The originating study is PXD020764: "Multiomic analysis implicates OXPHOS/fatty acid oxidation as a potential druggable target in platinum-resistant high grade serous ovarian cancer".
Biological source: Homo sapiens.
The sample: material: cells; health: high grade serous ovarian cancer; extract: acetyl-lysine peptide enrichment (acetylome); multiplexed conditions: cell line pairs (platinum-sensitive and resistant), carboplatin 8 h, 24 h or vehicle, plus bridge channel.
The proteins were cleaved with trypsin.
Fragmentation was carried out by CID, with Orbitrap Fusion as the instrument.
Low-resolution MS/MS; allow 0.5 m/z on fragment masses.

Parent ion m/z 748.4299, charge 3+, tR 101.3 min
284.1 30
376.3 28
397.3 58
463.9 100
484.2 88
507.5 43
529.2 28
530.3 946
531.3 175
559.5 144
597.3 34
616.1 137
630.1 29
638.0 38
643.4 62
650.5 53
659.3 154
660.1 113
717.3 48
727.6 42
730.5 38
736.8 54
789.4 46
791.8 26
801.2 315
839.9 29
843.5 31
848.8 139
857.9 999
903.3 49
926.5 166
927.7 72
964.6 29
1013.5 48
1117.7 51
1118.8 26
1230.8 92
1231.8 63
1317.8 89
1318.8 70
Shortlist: {"(+229.16)-DIM(+15.99)LATGK(+42.01)LSPDAIPGK(+229.16)": "very likely"}
Molecular formula: C94[13C]8H173N21[15N]2O30S
Calculated mass: 2242.2649 Da
Intensity explained: 81%
Protein match: Fatty acid synthase (FASN, P49327)
Order not shown by the fragments: D1-A5, T6-K8, P11-A13, P15-G16
Peaks accounted for: {"b14++": 857.9, "y3": 530.3, "b13++": 801.2, "y3 isotope": 531.3, "y7": 926.5, "b10++": 659.3, "b8++": 559.5, "b14-H2O++ or b14-NH3++": 848.8, "b9++": 616.1, "y7++": 463.9, "b9": 1230.8, "b10": 1317.8, "b10 isotope": 1318.8, "b9 isotope": 1231.8, "y4": 643.4, "b8": 1117.7, "y8": 1013.5, "b5": 789.4, "y8++": 507.5, "y1": 376.3, "b8 isotope": 1118.8}